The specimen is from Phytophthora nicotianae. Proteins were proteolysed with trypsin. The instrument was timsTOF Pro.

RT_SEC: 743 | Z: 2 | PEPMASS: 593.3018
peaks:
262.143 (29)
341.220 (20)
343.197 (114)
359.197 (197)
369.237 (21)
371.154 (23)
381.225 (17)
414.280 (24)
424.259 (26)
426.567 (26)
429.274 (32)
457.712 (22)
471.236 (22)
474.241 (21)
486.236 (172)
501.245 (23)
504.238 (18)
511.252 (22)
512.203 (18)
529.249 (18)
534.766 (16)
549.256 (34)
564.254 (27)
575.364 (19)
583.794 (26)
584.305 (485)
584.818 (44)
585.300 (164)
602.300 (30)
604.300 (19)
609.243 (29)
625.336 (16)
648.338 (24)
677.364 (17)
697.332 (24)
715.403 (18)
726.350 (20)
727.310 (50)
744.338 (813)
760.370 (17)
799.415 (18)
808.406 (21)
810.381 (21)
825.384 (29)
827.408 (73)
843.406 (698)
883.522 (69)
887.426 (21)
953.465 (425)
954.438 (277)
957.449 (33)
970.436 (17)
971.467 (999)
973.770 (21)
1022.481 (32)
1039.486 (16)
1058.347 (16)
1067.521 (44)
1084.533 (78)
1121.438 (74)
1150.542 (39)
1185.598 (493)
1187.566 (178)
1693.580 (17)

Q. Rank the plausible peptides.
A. TLQVC[Carbamidomethyl]PQPDK - firm, 99%

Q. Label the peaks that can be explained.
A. 262.143 (y2); 341.220 (int(LQV)); 343.197 (b3); 359.197 (y3); 424.259 (b4-H2O); 486.236 (y8 2+); 584.305 (y5); 602.300 (b5); 727.310 (y6-NH3); 744.338 (y6); 799.415 (a7); 810.381 (b7-NH3); 825.384 (y7-H2O); 827.408 (b7); 843.406 (y7); 953.465 (y8-H2O); 954.438 (y8-NH3); 971.467 (y8); 1022.481 (b9-NH3); 1039.486 (b9); 1067.521 (y9-NH3); 1084.533 (y9); 1185.598 (precursor)

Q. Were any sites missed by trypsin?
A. None present.

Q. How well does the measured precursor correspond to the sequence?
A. Using the theoretical m/z of 593.3003, one obtains an error of +2.6 ppm.

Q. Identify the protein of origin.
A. Saposin B-type domain-containing protein (AM587_10017649, A0A0W8C7D6), residues 129 to 138.

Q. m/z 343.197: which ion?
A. m/z: 343.197 | Ion: b3 | Description: the first 3 residues (TLQ), charge 1+